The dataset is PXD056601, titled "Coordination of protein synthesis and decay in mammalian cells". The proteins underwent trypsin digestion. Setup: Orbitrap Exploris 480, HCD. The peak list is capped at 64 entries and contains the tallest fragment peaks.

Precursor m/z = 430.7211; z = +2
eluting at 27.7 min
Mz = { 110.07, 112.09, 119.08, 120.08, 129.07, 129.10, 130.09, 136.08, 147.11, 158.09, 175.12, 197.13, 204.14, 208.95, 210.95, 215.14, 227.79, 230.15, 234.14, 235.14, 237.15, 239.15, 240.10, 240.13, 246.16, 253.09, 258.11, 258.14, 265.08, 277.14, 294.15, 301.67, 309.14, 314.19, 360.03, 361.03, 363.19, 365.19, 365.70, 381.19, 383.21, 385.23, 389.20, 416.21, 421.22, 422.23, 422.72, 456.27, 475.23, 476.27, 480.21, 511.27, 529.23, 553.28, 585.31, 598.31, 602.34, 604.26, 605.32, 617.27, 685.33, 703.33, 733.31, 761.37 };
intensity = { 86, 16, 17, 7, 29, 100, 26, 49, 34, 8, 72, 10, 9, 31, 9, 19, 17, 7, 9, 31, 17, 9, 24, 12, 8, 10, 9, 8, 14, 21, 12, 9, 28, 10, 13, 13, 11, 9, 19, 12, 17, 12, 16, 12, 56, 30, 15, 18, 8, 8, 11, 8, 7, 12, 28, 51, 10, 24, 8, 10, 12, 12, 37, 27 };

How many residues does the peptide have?
A total of 7 residues.

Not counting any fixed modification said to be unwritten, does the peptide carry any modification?
Modifications to report: none.

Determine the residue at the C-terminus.
The residue is arginine (R).

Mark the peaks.
110.07 -> imm H; 112.09 -> imm R-17; 136.08 -> imm Y; 158.09 -> y(1)-17; 175.12 -> y(1); 235.14 -> a(2); 246.16 -> y(2); 381.19 -> y(6)^2; 383.21 -> y(3); 511.27 -> y(4); 598.31 -> y(5); 761.37 -> y(6)

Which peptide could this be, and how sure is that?
VYSQHAR, probability 99%

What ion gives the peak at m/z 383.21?
It is y(3) at m/z 383.21: the last 3 residues (HAR), charge 1+.

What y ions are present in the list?
y1, y2, y3, y4, y5 and y6.

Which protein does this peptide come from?
Nonsense-mediated mRNA decay factor SMG8 (Smg8, Q8VE18), residues 534 to 540.

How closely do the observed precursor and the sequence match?
Theory gives m/z 430.7223; the error is then -2.8 ppm.